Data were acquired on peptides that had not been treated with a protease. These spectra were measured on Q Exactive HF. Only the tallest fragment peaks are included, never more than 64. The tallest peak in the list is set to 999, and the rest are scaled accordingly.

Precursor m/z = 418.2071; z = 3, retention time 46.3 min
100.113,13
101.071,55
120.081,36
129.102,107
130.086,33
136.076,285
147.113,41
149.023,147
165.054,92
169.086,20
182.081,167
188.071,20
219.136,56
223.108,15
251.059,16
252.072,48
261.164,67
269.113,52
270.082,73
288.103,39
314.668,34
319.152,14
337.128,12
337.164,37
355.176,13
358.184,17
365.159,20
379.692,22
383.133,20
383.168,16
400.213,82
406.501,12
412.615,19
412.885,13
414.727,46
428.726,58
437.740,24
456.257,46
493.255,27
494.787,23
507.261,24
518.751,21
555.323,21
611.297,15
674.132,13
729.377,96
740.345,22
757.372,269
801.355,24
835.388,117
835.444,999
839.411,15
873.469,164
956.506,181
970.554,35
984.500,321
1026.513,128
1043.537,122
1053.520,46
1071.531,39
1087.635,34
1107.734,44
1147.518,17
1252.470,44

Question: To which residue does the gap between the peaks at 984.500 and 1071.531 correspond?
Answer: The gap amounts to 87.031; the matching residue is serine (S) at residue mass 87.032.

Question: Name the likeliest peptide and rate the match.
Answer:
#1 RRWEEVQSY	99%

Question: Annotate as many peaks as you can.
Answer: 984.50: b7 | 136.08: imm. Y | 757.37: b5 | 956.51: a7 | 182.08: y1 | 1043.54: a8 | 729.38: a5 | 428.73: b6++ | 101.07: imm. Q | 269.11: y2 | 1053.52: b8-H2O | 1071.53: b8 | 314.67: b4++ | 740.35: b5-NH3 | 839.41: b6-NH3

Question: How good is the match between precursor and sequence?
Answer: Against the calculated m/z of 418.2072, the error is -0.1 ppm.

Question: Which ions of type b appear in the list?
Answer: b4, b5, b6, b7 and b8.

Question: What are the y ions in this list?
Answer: y1 and y2.

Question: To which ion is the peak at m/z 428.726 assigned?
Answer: The ion b6++ gives the peak at m/z 428.726; it corresponds to the first 6 residues (RRWEEV), charge 2+.